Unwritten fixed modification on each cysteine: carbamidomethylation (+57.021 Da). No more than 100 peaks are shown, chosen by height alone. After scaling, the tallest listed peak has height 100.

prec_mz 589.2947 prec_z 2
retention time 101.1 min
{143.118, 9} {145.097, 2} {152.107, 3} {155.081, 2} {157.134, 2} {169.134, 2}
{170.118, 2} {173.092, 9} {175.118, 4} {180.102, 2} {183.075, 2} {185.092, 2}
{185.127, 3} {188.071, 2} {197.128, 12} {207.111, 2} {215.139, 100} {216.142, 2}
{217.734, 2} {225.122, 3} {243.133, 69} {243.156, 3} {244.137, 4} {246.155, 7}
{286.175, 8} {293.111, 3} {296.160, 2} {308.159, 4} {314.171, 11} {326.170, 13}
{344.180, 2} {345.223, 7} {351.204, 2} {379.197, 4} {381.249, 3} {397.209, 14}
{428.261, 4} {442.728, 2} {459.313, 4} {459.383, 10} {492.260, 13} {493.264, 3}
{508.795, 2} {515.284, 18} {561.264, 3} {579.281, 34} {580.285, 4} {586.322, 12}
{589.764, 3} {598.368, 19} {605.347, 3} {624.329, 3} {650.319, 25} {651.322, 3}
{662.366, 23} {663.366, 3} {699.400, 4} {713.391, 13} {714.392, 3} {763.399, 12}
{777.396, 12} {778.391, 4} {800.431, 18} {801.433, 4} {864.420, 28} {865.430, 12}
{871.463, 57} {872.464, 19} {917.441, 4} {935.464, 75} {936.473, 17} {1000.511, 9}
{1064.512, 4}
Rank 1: LEASDGIM(ox)VAR (90%)
Modifications: oxidation on M8
Monoisotopic mass: 1176.5809 Da
Precursor mass error: -5.1 ppm
Share of listed intensity explained: 69%
Neutral mass: 1176.575 Da
Annotated peaks: 175.118 -> y1; 215.139 -> a2; 216.142 -> a2 isotope; 225.122 -> b2-H2O; 243.133 -> b2; 244.137 -> b2 isotope; 246.155 -> y2; 286.175 -> a3; 296.160 -> b3-H2O; 314.171 -> b3; 345.223 -> y3; 428.261 -> y4-CH4SO; 492.260 -> y4; 493.264 -> y4 isotope; 598.368 -> y6-CH4SO; 605.347 -> y5; 662.366 -> y6; 663.366 -> y6 isotope; 713.391 -> y7-CH4SO; 714.392 -> y7-CH4SO isotope; 777.396 -> y7; 800.431 -> y8-CH4SO; 801.433 -> y8-CH4SO isotope; 864.420 -> y8; 865.430 -> y8 isotope; 871.463 -> y9-CH4SO; 872.464 -> y9-CH4SO isotope; 917.441 -> y9-H2O; 935.464 -> y9; 936.473 -> y9 isotope; 1000.511 -> y10-CH4SO; 1064.512 -> y10

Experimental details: The sample comes from Homo sapiens. Experimental condition: strain: U2OS; material: whole cell lysate; method: SILAC (light vs heavy arginine), Q Exactive Top10 DDA. Frag. method: HCD.